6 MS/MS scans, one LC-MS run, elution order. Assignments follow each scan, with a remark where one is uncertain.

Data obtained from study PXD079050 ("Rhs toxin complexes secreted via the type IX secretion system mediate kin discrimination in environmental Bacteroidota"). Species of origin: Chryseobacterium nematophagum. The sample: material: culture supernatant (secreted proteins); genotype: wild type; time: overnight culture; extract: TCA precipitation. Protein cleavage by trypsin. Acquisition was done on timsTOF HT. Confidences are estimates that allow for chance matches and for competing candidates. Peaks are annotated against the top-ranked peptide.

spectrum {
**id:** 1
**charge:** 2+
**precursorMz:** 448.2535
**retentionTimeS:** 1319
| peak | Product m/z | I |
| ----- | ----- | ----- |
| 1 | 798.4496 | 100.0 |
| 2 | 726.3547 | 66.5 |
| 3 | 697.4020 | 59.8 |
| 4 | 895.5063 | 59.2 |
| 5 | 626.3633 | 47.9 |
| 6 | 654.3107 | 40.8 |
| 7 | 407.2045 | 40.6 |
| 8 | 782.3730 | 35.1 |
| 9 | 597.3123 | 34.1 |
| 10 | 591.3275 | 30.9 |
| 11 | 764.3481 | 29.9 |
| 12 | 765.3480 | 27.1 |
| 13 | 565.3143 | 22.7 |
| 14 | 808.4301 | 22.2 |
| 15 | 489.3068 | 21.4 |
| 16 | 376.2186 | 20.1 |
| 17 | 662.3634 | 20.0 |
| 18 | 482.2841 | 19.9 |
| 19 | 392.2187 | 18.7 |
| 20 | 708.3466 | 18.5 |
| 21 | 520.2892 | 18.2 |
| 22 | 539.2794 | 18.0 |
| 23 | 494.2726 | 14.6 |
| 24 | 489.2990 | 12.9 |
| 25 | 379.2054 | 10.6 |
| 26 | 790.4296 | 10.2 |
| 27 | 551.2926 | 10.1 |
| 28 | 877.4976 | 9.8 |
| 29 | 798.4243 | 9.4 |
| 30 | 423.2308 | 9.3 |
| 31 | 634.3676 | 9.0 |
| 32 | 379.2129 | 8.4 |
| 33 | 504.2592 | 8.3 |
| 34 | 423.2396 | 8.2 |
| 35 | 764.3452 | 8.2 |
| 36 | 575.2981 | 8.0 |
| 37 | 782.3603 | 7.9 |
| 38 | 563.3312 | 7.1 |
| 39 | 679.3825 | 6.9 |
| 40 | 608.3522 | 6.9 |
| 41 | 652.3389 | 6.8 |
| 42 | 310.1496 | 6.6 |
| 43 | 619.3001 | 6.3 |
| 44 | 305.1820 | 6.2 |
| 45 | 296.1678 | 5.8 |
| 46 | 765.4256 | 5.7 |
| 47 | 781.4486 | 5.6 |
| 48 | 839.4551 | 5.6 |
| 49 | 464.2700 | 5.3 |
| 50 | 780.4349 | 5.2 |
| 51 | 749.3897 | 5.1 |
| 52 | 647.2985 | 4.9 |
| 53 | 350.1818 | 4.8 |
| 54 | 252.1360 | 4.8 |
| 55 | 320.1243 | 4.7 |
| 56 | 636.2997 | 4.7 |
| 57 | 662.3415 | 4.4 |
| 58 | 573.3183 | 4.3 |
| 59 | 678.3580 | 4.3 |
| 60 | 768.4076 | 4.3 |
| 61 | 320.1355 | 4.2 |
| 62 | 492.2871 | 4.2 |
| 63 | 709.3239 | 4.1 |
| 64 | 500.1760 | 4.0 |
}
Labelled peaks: 252.1360 is b3-H2O; 296.1678 is b6^2+; 305.1820 is y3; 310.1496 is internal-TAH; 376.2186 is y4; 379.2129 is a4; 407.2045 is b4; 423.2396 is internal-TAHI; 489.3068 is y5; 520.2892 is b5; 563.3312 is a6; 573.3183 is b6-H2O; 591.3275 is b6; 608.3522 is y6-H2O; 626.3633 is y6; 634.3676 is a7; 662.3634 is b7; 679.3825 is y7-H2O; 697.4020 is y7; 749.3897 is b8; 780.4349 is y8-H2O; 798.4496 is y8; 895.5063 is p
Likeliest peptide: PTAHIAASK
Assignment confidence: 99%
Elemental formula: C39H66N12O12
Precursor error: +0.1 ppm
Share of listed intensity explained: 47%
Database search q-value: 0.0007
Residues whose order the peaks leave open: none

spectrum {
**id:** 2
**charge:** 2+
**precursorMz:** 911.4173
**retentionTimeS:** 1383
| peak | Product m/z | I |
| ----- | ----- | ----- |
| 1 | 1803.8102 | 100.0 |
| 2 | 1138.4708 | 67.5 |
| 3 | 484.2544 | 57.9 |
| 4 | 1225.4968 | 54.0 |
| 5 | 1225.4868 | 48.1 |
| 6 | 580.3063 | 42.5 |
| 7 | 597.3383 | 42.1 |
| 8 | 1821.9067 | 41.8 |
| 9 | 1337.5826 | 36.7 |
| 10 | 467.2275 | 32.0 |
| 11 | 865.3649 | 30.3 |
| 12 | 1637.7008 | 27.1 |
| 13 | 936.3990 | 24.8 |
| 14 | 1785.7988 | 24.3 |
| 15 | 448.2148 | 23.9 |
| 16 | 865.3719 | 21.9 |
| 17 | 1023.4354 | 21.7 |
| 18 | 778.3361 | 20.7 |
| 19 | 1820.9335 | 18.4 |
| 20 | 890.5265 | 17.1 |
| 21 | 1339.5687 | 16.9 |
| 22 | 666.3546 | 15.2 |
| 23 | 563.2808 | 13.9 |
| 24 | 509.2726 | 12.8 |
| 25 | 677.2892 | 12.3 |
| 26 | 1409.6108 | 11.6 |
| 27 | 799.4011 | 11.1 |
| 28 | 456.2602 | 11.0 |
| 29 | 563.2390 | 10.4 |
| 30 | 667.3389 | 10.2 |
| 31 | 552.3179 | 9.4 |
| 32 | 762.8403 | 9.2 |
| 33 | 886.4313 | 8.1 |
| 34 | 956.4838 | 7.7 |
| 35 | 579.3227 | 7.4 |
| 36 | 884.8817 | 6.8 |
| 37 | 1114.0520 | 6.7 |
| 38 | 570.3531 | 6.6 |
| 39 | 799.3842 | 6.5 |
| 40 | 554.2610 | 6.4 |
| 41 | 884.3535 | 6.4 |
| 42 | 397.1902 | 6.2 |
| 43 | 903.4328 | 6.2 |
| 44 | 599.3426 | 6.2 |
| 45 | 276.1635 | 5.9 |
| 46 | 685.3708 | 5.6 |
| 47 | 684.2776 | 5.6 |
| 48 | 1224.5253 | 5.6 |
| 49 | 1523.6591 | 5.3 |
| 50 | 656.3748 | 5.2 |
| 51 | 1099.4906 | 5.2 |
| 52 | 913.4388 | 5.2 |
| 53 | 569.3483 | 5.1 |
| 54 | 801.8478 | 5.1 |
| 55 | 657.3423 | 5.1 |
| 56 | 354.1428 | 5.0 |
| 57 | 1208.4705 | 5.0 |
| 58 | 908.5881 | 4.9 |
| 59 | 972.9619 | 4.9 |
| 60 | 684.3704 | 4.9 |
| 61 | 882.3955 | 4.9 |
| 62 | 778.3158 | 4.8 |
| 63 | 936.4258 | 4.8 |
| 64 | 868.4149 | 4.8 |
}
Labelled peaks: 276.1635 is y2; 448.2148 is y4; 456.2602 is a5; 467.2275 is b5-NH3; 484.2544 is b5; 563.2390 is y5; 579.3227 is b6-H2O; 580.3063 is b6-NH3; 597.3383 is b6; 656.3748 is a7; 666.3546 is b7-H2O; 667.3389 is b7-NH3; 677.2892 is y6; 684.3704 is b7; 778.3361 is y7; 799.4011 is b8; 865.3649 is y8; 868.4149 is b9-H2O; 886.4313 is b9; 936.3990 is y9; 1023.4354 is y10; 1138.4708 is y11; 1208.4705 is y12-NH3; 1225.4968 is y12; 1409.6108 is y14; 1523.6591 is y15; 1637.7008 is y16
Likeliest peptide: LANNALSN[+0.9840]SASTNDGDTR
Assignment confidence: 99%
Elemental formula: C70H116N24O33
Precursor error: +3.5 ppm
Share of listed intensity explained: 53%
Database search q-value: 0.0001
Residues whose order the peaks leave open: L1-A2, G15-D16, T17-R18

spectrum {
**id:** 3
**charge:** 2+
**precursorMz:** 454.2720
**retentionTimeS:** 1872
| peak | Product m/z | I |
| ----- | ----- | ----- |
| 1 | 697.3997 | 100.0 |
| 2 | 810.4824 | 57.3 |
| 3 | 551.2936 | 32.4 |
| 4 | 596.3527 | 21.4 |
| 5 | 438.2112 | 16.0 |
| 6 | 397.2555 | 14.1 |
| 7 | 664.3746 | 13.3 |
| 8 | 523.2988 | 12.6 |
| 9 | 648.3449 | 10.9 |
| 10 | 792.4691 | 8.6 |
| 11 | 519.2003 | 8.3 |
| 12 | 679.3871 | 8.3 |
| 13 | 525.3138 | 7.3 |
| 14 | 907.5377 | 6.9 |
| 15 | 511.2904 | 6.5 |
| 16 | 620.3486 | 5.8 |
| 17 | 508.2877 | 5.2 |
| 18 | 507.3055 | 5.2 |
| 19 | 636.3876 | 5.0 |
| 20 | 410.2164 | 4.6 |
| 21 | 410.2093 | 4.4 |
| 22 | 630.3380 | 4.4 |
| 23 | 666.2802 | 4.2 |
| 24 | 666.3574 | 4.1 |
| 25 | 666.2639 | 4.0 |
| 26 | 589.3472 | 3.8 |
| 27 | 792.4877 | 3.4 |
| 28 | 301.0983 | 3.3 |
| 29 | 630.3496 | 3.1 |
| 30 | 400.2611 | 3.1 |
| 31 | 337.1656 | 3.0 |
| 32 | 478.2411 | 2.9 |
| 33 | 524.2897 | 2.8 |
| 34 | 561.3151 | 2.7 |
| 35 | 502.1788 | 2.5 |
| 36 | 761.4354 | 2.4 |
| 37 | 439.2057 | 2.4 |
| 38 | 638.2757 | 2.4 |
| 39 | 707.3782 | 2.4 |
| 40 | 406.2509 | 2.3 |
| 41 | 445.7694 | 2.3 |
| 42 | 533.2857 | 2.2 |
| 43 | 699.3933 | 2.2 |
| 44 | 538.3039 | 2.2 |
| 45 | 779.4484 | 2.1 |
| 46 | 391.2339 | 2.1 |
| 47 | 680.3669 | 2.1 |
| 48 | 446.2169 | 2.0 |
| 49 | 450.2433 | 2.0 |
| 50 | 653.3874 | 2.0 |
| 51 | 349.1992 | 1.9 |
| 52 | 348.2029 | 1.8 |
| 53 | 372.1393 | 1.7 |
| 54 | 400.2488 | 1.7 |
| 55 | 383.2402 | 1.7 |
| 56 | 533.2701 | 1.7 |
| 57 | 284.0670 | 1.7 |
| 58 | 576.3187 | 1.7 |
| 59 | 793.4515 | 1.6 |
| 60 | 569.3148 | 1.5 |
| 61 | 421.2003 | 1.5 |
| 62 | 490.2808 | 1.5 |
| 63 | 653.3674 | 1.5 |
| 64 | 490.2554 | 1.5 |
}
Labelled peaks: 349.1992 is y6^2+; 397.2555 is y3; 438.2112 is internal-TAQH; 450.2433 is internal-AQHL; 507.3055 is y4-H2O; 508.2877 is y4-NH3; 511.2904 is b5; 525.3138 is y4; 596.3527 is y5; 620.3486 is a6; 630.3380 is b6-H2O; 648.3449 is b6; 679.3871 is y6-H2O; 680.3669 is y6-NH3; 697.3997 is y6; 761.4354 is b7; 792.4691 is y7-H2O; 793.4515 is y7-NH3; 810.4824 is y7; 907.5377 is p
Likeliest peptide: PLTAQHLK
Assignment confidence: 99%
Elemental formula: C41H70N12O11
Precursor error: +0.8 ppm
Share of listed intensity explained: 63%
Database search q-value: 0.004
Residues whose order the peaks leave open: none

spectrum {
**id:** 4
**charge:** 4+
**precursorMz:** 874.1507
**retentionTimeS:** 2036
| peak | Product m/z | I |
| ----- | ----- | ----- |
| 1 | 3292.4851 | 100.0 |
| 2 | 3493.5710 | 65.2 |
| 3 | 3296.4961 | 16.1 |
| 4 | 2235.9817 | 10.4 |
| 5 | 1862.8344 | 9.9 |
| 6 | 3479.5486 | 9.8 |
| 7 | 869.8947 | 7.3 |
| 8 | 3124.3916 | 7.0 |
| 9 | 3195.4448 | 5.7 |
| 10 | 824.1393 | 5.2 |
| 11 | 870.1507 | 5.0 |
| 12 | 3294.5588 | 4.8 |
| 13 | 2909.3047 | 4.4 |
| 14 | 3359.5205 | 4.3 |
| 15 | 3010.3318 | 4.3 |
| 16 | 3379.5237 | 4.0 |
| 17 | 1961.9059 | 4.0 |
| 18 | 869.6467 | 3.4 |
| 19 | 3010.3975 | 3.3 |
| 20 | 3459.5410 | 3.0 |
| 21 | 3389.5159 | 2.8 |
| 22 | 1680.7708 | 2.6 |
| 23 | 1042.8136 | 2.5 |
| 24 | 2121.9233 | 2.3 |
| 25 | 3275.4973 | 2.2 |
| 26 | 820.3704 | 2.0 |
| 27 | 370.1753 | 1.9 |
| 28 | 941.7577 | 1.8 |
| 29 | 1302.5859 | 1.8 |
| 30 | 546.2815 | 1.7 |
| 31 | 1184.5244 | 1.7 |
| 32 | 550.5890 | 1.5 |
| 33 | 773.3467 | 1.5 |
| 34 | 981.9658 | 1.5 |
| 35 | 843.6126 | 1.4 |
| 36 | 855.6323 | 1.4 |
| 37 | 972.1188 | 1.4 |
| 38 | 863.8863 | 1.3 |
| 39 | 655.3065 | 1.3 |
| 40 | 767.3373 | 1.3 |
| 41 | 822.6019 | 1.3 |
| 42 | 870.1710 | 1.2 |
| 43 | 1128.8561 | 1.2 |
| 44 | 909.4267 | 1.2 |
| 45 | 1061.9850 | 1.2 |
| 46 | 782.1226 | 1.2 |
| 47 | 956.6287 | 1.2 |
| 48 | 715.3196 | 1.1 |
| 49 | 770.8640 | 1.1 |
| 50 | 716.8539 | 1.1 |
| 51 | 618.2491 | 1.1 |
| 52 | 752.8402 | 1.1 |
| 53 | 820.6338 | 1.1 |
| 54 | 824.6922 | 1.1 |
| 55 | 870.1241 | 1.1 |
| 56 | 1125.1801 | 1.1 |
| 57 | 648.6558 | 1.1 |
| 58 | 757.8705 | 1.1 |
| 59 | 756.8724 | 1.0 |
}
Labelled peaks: 370.1753 is b4; 546.2815 is y4; 773.3467 is b8; 869.6467 is p-H2O^4+; 869.8947 is p-NH3^4+; 870.1507 is p-NH3^4+ isotope; 909.4267 is y7; 1862.8344 is y15; 1961.9059 is y16; 2121.9233 is y17; 2235.9817 is y18; 2909.3047 is y24; 3010.3318 is y25; 3124.3916 is y26; 3195.4448 is y27; 3275.4973 is y28-NH3; 3292.4851 is y28; 3379.5237 is y29; 3493.5710 is p
Likeliest peptide: NSPANTSTKDLENC[+57.0215]VDVSEHQ[+0.9840]EKTFDHFSR
Assignment confidence: 75%

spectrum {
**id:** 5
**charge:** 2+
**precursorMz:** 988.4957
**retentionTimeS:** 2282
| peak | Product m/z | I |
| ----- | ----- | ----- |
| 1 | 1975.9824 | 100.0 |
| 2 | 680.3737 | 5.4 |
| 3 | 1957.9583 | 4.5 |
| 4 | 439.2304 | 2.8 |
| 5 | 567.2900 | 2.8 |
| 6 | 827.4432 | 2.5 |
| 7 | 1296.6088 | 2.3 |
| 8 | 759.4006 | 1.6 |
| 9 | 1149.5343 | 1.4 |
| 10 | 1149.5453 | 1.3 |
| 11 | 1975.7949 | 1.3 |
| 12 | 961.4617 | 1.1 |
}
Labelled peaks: 439.2304 is b5; 567.2900 is b6; 680.3737 is b7; 759.4006 is y7; 827.4432 is b8; 961.4617 is y9; 1149.5343 is y11; 1296.6088 is y12; 1975.9824 is p
Likeliest peptide: PANGVQIFSTSDGNNVEVK
Assignment confidence: 90%
Elemental formula: C84H134N24O31
Precursor error: +6.2 ppm
Share of listed intensity explained: 94%
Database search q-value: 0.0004
Residues whose order the peaks leave open: P1-V5, S9-T10, S11-D12, G13-K19

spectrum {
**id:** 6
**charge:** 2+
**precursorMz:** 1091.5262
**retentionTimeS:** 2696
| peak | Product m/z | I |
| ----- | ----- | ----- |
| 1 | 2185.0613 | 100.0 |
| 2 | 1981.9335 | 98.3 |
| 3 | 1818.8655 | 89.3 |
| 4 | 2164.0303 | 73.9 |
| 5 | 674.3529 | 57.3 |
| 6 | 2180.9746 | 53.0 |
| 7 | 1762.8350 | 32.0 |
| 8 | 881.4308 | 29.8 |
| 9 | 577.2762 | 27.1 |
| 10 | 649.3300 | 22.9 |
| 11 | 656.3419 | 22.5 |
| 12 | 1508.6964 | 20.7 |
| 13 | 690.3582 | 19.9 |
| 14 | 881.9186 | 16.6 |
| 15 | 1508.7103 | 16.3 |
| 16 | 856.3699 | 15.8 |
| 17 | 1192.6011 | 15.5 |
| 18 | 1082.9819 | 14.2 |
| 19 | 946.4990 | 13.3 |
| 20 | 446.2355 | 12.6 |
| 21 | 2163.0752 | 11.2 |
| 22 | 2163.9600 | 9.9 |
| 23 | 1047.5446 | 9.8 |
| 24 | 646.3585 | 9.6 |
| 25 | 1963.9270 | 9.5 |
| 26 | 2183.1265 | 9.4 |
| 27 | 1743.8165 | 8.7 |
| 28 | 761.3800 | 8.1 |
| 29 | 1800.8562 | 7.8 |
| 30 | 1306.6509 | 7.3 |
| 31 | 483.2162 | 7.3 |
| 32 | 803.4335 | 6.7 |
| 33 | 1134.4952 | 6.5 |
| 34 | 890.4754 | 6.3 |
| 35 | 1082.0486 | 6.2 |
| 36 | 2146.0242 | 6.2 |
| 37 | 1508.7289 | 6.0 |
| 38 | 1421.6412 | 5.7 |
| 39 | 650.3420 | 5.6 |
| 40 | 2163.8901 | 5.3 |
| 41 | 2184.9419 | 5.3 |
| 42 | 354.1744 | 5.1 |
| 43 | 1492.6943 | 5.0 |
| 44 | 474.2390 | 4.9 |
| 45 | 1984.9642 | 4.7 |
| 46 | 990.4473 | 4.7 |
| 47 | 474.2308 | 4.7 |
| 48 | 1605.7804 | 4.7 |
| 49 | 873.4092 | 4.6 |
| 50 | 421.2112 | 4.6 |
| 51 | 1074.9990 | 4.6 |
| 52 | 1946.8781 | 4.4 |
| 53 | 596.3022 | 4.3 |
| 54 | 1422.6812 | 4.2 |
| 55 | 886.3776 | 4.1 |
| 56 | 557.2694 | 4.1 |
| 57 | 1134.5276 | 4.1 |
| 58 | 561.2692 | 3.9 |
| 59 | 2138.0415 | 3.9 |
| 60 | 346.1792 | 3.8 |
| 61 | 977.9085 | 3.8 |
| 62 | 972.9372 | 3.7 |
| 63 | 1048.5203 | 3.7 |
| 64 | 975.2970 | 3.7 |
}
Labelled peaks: 346.1792 is b3-H2O; 421.2112 is b4; 446.2355 is y4; 557.2694 is b6-H2O; 577.2762 is y5; 646.3585 is a7; 656.3419 is b7-H2O; 674.3529 is b7; 690.3582 is y6; 761.3800 is b8; 803.4335 is y7; 881.4308 is y18^2+; 890.4754 is y8; 990.4473 is b10; 1134.4952 is b12; 1192.6011 is y12; 1306.6509 is y13; 1421.6412 is y14; 1492.6943 is b16; 1508.6964 is y15; 1605.7804 is b17; 1743.8165 is y18-H2O; 1800.8562 is y19-H2O; 1818.8655 is y19; 1963.9270 is y20-H2O; 1981.9335 is y20
Likeliest peptide: SIYGPGVSDNGSGTSIIMEAAR
Assignment confidence: 99%
Elemental formula: C91H148N26O34S
Precursor error: +0.3 ppm
Share of listed intensity explained: 49%
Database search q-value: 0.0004
Residues whose order the peaks leave open: S1-I2, P5-V7, G11-S12, G13-T14, E19-R22